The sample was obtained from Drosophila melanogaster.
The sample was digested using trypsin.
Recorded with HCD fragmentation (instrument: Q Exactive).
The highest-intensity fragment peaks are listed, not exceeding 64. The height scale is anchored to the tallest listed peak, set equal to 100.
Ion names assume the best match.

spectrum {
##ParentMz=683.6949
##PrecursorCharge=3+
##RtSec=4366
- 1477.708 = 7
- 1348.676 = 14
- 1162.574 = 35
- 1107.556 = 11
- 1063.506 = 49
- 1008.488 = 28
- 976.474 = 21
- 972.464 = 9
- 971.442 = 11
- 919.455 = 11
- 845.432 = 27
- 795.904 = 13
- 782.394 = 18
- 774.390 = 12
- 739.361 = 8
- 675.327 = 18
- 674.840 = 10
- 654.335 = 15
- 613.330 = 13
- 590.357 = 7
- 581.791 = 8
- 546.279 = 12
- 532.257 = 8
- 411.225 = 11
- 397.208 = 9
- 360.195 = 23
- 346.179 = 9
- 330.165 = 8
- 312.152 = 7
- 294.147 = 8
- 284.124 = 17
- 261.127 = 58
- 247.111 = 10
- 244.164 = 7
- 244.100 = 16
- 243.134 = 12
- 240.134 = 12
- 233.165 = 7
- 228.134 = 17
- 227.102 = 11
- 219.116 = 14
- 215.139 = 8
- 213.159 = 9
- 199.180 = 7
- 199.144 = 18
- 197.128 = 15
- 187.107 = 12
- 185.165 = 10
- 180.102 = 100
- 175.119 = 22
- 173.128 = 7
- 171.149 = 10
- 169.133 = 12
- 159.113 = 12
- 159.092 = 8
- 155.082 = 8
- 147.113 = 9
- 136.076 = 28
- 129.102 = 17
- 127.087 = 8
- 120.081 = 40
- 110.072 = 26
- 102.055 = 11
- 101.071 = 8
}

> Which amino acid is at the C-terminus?
It is arginine (R).

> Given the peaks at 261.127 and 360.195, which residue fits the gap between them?
The peaks are 99.068 apart, matching valine (V) with residue mass 99.068.

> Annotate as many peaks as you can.
y1 +R 175.119 | y5 654.335 | y6 +Q 782.394 | y7 +H 919.455 | y8 +G 976.474 | y9 +S 1063.506 | y9++ 532.257 | y10 +V 1162.574 | y10++ 581.791 | y12 +SV 1348.676 | y12++ 674.840 | y13 +E 1477.708 | y13++ 739.361 | y14++ +L 795.904 | y15++ +V 845.432 | b2 +IM[Oxidation] 261.127 | b3 +V 360.195 | b2-CH4SO 197.128 | internal-SV-CO 159.113 | internal-VV-CO 171.149 | internal-VL-CO 185.165 | internal-SV 187.107 | internal-VV 199.144 | internal-VL 213.159 | internal-LE-CO 215.139 | internal-M[Oxidation]V-CO 219.116 | internal-LE 243.134 | internal-M[Oxidation]V 247.111 | internal-LES-H2O 312.152 | internal-LES 330.165 | internal-M[Oxidation]VV 346.179 | imm. Q 101.071 | imm. E 102.055 | imm. H 110.072 | imm. F 120.081

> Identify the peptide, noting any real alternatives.
IM[Oxidation]VVLESVVSGHQFNAFR [90%]

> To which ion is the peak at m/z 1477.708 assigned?
m/z 1477.708: y13, the last 13 residues (ESVVSGHQFNAFR), charge 1+.

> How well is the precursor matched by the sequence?
Calculated m/z 683.6911 implies an error of +5.6 ppm.